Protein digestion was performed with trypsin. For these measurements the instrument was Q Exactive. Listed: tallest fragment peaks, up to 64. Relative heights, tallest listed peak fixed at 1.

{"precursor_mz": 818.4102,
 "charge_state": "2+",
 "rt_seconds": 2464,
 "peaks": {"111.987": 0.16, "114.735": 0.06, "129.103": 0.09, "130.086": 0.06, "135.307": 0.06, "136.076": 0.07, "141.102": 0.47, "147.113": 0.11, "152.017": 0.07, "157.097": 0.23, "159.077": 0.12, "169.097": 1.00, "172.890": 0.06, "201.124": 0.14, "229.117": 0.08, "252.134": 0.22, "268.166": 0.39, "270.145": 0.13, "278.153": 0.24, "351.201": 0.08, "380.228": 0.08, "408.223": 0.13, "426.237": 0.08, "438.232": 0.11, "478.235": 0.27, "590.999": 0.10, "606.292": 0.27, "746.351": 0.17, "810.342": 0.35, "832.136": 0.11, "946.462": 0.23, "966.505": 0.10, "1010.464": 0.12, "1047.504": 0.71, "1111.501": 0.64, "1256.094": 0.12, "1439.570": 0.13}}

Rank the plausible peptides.
VGTPAVTSLGM[+15.9949]GAAEMK, high

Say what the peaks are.
* 1111.501 = y11+
* 268.166 = internal-PAV
* 810.342 = y8+
* 478.235 = y4+
* 606.292 = y6+
* 278.153 = y2+
* 946.462 = y10-CH4SO+
* 157.097 = b2+
* 252.134 = internal-TPA-H2O
* 746.351 = y8-CH4SO+
* 270.145 = internal-TPA
* 408.223 = b5-H2O+
* 1010.464 = y10+
* 147.113 = y1+
* 129.103 = a2+
* 426.237 = b5+
* 130.086 = y1-NH3+

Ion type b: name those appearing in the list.
b2 and b5.

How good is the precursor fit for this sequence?
The calculated value is m/z 818.4077, and the resulting error is +3.1 ppm.

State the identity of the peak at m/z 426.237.
m/z 426.237: b5+, the first 5 residues (VGTPA), charge 1+.

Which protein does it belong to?
Serine hydroxymethyltransferase (glyA, S6A353, Treponema pedis), residues 425 to 441.